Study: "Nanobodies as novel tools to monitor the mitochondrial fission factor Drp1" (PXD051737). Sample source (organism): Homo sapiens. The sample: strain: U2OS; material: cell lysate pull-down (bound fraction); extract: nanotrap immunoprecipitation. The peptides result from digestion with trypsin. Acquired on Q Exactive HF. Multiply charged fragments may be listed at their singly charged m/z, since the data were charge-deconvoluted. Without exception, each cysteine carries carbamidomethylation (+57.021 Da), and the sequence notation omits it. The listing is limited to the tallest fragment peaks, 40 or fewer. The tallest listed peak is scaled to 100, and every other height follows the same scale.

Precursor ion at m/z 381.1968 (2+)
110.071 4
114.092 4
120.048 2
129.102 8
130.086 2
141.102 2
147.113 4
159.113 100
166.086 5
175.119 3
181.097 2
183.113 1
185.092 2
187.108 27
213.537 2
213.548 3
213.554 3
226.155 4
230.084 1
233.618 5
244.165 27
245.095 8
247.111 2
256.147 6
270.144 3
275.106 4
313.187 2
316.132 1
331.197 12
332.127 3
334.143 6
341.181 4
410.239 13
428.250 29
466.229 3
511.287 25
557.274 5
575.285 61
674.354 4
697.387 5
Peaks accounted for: 147.11: y(1), 244.17: y(2), 331.20: y(3), 428.25: y(4), 575.29: y(5), 674.35: y(6), 187.11: b(2), 334.14: b(3), 129.10: y(1)-H2O, 130.09: y(1)-NH3, 226.16: y(2)-H2O, 313.19: y(3)-H2O, 410.24: y(4)-H2O, 511.29: y(5)-CH4SO, 557.27: y(5)-H2O, 270.14: b(3)-CH4SO, 316.13: b(3)-H2O, 159.11: a(2), 185.09: int. PS, 245.10: int. M[+15.9949]P, 247.11: int. VM[+15.9949], 332.13: int. M[+15.9949]PS
First choice: SVM[+15.9949]PSPK (0.99)
Modified residues: oxidation on M3
Precursor error: +0.2 ppm
Precursor neutral mass: 760.379 Da
Termini: one end was not made by the enzyme